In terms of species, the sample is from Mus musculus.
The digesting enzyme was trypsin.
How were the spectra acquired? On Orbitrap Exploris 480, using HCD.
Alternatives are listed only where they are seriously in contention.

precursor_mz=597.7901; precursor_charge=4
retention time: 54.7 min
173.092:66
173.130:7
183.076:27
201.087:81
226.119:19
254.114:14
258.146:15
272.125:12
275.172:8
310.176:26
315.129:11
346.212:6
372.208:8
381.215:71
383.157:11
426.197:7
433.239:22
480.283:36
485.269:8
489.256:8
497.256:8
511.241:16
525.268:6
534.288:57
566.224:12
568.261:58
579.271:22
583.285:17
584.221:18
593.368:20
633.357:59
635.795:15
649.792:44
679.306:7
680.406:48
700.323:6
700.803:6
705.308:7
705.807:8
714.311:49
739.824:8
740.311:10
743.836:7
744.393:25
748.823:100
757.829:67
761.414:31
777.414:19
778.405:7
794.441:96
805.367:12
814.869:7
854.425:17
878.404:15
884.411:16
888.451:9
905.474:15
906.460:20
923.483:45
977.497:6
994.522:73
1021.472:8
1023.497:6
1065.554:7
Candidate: RAPEEVSDHNYESIQVTSAQK (high)
Modifications: none | Intensity explained: 46% | Source protein: Delta(3,5)-Delta(2,4)-dienoyl-CoA isomerase, mitochondrial (Ech1, O35459) | Taxon: Mus musculus | Neutral mass: 2387.131 Da
Explained peaks: [(275.172, "y2"), (346.212, "y3"), (433.239, "y4"), (534.288, "y5"), (633.357, "y6"), (761.414, "y7"), (381.215, "y7 2+"), (583.285, "b5"), (884.411, "b8"), (1021.472, "b9"), (511.241, "b9 2+"), (568.261, "b10 2+"), (649.792, "b11 2+"), (714.311, "b12 2+"), (757.829, "b13 2+"), (878.404, "b15 2+"), (258.146, "y2-NH3"), (744.393, "y7-NH3"), (372.208, "y7-H2O 2+"), (705.308, "b12-H2O 2+"), (705.807, "b12-NH3 2+"), (748.823, "b13-H2O 2+"), (805.367, "b14-H2O 2+")]
Apparently also in the isolation window: EAAENSLVAYK (2+), giving b2 201.087, b3 272.125, y2 310.176, y4 480.283, y5 593.368, y7 794.441, y8 923.483, y9 994.522, y10 1065.554